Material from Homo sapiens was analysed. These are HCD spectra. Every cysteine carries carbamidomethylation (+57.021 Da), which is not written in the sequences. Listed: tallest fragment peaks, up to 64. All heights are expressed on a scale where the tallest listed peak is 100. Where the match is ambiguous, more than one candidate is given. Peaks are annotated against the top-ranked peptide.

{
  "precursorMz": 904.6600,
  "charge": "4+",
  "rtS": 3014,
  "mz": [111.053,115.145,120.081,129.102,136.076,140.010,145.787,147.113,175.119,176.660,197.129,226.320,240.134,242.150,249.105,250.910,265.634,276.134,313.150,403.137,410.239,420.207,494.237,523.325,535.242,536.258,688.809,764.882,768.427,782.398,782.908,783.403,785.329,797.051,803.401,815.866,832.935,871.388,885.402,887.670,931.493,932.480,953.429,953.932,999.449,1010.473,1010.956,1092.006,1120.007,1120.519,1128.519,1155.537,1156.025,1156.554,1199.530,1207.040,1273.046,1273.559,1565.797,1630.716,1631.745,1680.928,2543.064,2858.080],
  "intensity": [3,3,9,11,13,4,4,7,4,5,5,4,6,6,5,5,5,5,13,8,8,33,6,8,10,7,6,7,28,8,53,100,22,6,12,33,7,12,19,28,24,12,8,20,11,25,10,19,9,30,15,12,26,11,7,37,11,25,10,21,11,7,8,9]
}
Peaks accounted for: 147.113 = y1+, 420.207 = y4+, 535.242 = y5+, 785.329 = y7+, 1630.716 = y14+, 815.866 = y14++, 953.429 = y16++, 1120.007 = y19++, 1155.537 = y20++, 129.102 = y1-H2O+, 871.388 = y15-NH3++, 523.325 = b5-NH3+, 1128.519 = b10-H2O+, 403.137 = int. CNQ, 120.081 = imm F, 136.076 = imm Y
Proposed peptides:
* KGILQGCNQM(+15.99)CAGYLFQPDKQYDVSYDTGDK (fairly confident, 90%)
Molecular formula: C155H235N41O53S3 | Theoretical neutral mass: 3614.6116 Da | Mass error: -0.2 ppm | Share of listed intensity explained: 25% | Source protein: Glutamate decarboxylase 1 (GAD1, Q99259) | Protein's organism: Homo sapiens | Residues whose order the peaks leave open: K1-C11, G13-L15, F16-Q17, P18-V24, S25-Y26, T28-D30